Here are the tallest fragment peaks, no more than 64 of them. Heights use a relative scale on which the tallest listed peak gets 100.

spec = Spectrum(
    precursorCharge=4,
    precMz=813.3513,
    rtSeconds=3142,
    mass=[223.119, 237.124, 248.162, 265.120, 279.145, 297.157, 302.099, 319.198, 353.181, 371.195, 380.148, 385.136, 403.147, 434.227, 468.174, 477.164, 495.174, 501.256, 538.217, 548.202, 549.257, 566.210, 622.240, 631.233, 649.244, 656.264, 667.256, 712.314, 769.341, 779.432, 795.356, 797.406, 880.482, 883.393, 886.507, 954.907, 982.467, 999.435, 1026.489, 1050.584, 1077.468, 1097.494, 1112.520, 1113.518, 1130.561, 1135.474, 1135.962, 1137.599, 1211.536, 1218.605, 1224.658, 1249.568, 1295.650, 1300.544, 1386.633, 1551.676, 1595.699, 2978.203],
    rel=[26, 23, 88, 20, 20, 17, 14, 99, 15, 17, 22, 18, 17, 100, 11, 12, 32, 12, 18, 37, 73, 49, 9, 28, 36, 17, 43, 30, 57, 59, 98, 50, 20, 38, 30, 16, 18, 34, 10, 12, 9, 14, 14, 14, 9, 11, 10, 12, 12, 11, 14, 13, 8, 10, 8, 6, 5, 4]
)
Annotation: 248.162 y2+; 999.435 y8+; 1112.520 y9+; 1249.568 y10+; 1386.633 y11+; 954.907 y15++; 1077.468 y17++; 656.264 b6+; 769.341 b7+; 883.393 b8+; 982.467 b9+; 1097.494 b10+; 549.257 b10++; 1211.536 b11+; 1113.518 y9+ 13C
Peptide: NSTSHEINVDNMNNYMHHLYNNNDMTK 90%
Chemical formula: C133H200N42O48S3 | Theoretical neutral mass: 3249.3662 Da | Precursor error: +3.0 ppm | Cleavages seen: 12 of 26 | Protein match: GYF domain-containing protein (PF3D7_0604500, C6KSP3) | Location: 403-429 | Measured neutral mass: 3249.376 Da | Order not shown by the fragments: N1-E6, N13-M16, Y20-M25, T26-K27

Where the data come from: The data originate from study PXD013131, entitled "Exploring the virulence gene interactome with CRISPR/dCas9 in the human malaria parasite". Taxonomy: Plasmodium falciparum 3D7. Conditions of this sample: strain: 3D7. Peptides were generated by digestion with trypsin. Instrument: Q Exactive HF-X, HCD.